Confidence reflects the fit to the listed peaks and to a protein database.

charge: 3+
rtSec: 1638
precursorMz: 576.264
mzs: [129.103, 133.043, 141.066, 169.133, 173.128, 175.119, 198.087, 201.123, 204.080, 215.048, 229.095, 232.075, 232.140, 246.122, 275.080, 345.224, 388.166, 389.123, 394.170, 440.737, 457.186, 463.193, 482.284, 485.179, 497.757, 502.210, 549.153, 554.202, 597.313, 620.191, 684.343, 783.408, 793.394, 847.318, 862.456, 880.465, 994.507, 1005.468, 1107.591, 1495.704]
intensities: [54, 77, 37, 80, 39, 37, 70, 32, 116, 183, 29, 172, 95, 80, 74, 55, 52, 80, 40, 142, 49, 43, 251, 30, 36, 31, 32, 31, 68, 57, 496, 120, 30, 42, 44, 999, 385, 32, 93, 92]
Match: AC[Carbamidomethyl]GGNC[Carbamidomethyl]LNPVSDHIGR
Certainty: 0.99
Modified residues: carbamidomethylation on C2 and carbamidomethylation on C6
Elemental formula: C68H111N25O24S2
Bond coverage: 11 of 15
Organism: Sordaria macrospora
Observed mass: 1725.770 Da
Residues whose order the peaks leave open: A1-C2, G3-C6
Peak identities: 175.119 (y1 +R) | 232.140 (y2 +G) | 345.224 (y3 +I) | 482.284 (y4 +H) | 597.313 (y5 +D) | 684.343 (y6 +S) | 783.408 (y7 +V) | 880.465 (y8 +P) | 440.737 (y8(2+)) | 994.507 (y9 +N) | 497.757 (y9(2+)) | 1107.591 (y10 +L) | 1495.704 (y14) | 232.075 (b2 +AC[Carbamidomethyl]) | 620.191 (b6) | 847.318 (b8 +LN) | 862.456 (y8-H2O) | 204.080 (a2) | 229.095 (int. GGN) | 275.080 (int. NC[Carbamidomethyl]) | 388.166 (int. NC[Carbamidomethyl]L) | 389.123 (int. C[Carbamidomethyl]GGN) | 502.210 (int. NC[Carbamidomethyl]LN) | 133.043 (immonium C(cam))

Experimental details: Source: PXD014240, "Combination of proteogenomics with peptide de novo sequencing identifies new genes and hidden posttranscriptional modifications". In terms of species, the sample is from Sordaria macrospora. Experimental condition: strain: R19027 (wild type); genotype: wild type; genome: PRJNA391581; material: mycelium; time: 7 days; medium: BMM liquid medium; method: trypsin digestion, pH 8. Proteins were cut into peptides with trypsin.